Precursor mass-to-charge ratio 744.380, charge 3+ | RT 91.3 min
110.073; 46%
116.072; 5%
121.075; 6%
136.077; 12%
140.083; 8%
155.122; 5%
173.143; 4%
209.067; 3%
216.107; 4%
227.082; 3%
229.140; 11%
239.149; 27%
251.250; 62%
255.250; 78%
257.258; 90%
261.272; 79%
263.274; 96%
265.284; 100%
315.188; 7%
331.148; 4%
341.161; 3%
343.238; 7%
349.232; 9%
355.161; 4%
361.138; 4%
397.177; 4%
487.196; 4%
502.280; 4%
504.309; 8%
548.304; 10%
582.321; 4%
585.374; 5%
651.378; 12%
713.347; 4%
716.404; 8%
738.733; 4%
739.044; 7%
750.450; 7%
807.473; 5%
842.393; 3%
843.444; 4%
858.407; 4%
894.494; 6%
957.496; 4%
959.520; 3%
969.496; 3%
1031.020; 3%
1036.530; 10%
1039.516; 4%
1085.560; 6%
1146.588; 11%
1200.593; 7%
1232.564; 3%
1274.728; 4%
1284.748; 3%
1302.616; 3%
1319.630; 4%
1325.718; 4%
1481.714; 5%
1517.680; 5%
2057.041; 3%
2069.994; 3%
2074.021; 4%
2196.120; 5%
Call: [+304.2071]-QAFVGSHDQNEESLLPR [0.99]
Modified residues: a TMTpro tag on the N-terminus
Chemical formula: C90[13C]7H152N26[15N]2O32
Theoretical neutral mass: 2230.1303 Da
Protein match: Dickkopf-related protein 3 (Dkk3, G3HWE7)
Observed mass: 2230.118 Da
Residues the ladder does not order: Q1-A2, S13-P16
Peaks accounted for: 585.37 y5; 843.44 y7; 957.50 y8; 1085.56 y9; 1200.59 y10; 1481.71 y13; 504.31 b2; 651.38 b3; 750.45 b4; 807.47 b5; 894.49 b6; 1146.59 b8; 2057.04 b16; 1319.63 y11-18; 858.41 b13-18(2+); 110.07 immonium H

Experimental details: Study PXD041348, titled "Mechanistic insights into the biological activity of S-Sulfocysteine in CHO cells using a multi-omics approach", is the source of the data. Sample: Cricetulus griseus. Sample details: run type: fraction series; strain: CHO-K1 GS; material: cells; extract: tryptic peptides, high pH reversed-phase fraction; fraction: fraction 2. Digestion protease: trypsin. Run on timsTOF Pro.